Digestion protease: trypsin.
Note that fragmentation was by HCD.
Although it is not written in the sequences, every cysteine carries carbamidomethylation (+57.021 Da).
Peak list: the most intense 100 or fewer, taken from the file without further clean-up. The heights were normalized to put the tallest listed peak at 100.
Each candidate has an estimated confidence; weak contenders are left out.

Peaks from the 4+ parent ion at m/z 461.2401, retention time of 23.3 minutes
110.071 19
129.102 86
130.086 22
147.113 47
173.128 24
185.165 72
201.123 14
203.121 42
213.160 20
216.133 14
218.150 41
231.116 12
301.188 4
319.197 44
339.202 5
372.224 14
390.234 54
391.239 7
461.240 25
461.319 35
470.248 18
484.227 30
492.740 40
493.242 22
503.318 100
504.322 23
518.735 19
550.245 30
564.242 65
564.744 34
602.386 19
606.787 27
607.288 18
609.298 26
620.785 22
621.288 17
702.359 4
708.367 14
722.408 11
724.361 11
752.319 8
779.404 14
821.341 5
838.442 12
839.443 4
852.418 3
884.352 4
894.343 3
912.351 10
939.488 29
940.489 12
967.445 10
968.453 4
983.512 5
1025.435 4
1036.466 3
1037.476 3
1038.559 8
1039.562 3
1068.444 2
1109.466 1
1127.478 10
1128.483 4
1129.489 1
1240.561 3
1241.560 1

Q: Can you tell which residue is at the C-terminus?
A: K (lysine).

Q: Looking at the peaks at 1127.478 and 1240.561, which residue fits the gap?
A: The residue mass of leucine or isoleucine (L/I) is 113.084, which matches the gap of 113.083.

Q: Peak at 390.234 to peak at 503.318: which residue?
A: They sit 113.084 apart, and that matches leucine or isoleucine (L/I) (residue mass 113.084).

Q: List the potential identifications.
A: SKEELHQDCLVLATAK
Match probability: 99%
Close rivals: none

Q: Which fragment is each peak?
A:
110.07 → Imm-H
129.10 → y(1)-H2O
130.09 → y(1)-NH3
147.11 → y(1)
185.17 → int(LV-CO)
201.12 → y(2)-NH3
213.16 → int(LV)
216.13 → b(2)
218.15 → y(2)
301.19 → y(3)-H2O
319.20 → y(3)
372.22 → y(4)-H2O
390.23 → y(4)
391.24 → y(4) isotope
461.24 → p 4+
484.23 → b(8) 2+
503.32 → y(5)
504.32 → y(5) isotope
564.24 → b(9) 2+
564.74 → b(9) 2+ isotope
602.39 → y(6)
620.79 → b(10) 2+
621.29 → b(10) 2+ isotope
724.36 → b(6)
852.42 → b(7)
967.45 → b(8)
968.45 → b(8) isotope
1109.47 → b(9)-H2O
1127.48 → b(9)
1128.48 → b(9) isotope
1129.49 → b(9) 2nd isotope
1240.56 → b(10)
1241.56 → b(10) isotope

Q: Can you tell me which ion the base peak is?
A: m/z 503.318 is due to y(5), that is, the last 5 residues (LATAK), charge 1+.

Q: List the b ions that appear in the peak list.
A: b2, b6, b7, b8, b9 and b10.

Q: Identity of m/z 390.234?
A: m/z 390.234 is assigned as y(4), that is, the last 4 residues (ATAK), charge 1+.

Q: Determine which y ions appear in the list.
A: y1, y2, y3, y4, y5 and y6.